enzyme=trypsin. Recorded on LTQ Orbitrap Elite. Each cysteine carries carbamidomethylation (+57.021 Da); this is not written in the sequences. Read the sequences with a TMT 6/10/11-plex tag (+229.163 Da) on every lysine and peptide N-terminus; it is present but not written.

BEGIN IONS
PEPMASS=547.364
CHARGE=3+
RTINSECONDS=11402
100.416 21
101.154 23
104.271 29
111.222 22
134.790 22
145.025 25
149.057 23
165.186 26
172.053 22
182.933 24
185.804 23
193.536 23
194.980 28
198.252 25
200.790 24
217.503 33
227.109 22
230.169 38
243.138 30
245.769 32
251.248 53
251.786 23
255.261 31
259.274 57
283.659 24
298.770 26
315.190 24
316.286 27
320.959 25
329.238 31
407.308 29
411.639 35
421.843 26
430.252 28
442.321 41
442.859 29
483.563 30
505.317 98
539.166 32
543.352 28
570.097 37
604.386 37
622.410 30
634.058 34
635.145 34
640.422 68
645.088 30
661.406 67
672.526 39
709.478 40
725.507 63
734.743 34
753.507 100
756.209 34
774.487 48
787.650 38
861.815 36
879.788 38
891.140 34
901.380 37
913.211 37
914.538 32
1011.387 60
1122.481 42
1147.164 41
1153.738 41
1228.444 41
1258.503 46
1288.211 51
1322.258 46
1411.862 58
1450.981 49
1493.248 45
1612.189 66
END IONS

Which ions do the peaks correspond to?
753.51 [b5] | 505.32 [y2] | 640.42 [b4] | 661.41 [y4] | 725.51 [a5] | 774.49 [y5] | 442.32 [b2] | 230.17 [whole tag] | 604.39 [y3] | 329.24 [b1] | 622.41 [b4-H2O]

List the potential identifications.
VLPTLILGVEK
Confidence: 99%

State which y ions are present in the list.
y2, y3, y4 and y5.

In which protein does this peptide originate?
EF-hand domain-containing protein (MGAL_10B057495, A0A8B6G050), residues 124 to 134.

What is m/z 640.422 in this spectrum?
m/z: 640.422 | Ion: b4 | Description: the first 4 residues (VLPT), charge 1+